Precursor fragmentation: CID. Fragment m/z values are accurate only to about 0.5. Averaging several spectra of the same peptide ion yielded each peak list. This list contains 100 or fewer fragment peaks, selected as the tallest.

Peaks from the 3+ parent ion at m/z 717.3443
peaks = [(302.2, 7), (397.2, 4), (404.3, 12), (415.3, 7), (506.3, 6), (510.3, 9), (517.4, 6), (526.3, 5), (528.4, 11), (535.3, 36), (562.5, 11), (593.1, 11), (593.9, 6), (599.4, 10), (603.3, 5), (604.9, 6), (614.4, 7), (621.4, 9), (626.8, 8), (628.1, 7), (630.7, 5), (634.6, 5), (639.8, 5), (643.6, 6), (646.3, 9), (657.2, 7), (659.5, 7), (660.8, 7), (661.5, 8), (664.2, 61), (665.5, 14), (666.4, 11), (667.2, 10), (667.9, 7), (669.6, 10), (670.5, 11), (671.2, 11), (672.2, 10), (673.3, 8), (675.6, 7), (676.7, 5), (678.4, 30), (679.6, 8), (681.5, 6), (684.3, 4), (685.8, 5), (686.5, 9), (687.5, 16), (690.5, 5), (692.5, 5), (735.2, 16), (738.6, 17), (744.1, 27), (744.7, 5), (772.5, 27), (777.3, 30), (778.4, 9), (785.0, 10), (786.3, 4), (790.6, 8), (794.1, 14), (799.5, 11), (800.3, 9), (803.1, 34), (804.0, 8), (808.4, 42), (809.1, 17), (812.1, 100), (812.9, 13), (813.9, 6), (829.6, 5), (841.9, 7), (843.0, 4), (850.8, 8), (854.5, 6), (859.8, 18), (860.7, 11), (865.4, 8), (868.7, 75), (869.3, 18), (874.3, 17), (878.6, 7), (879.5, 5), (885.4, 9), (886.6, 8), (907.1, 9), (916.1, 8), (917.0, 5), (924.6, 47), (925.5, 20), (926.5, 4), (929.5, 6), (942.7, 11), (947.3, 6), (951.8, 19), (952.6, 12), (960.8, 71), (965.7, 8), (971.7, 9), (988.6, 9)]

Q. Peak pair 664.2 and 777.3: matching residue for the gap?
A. Subtraction gives 113.1, which matches the residue mass of leucine or isoleucine (L/I) (113.1).

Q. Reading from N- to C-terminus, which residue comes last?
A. R, that is, arginine.

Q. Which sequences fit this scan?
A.
1. TEALIFGSHDNSTLEMTQR - confident, 99%

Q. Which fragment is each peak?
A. 404.3 is y3, 535.3 is y4, 664.2 is y5, 777.3 is y6, 738.6 is y13++, 812.1 is y14++, 868.7 is y15++, 960.8 is y17++, 302.2 is b3, 415.3 is b4, 528.4 is b5, 687.5 is b13++, 744.1 is b14++, 808.4 is b15++, 924.6 is b17++, 988.6 is b18++, 646.3 is y5-H2O, 397.2 is b4-H2O, 510.3 is b5-H2O, 778.4 is y6 isotope

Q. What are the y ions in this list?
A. y3, y4, y5, y6, y13, y14, y15 and y17.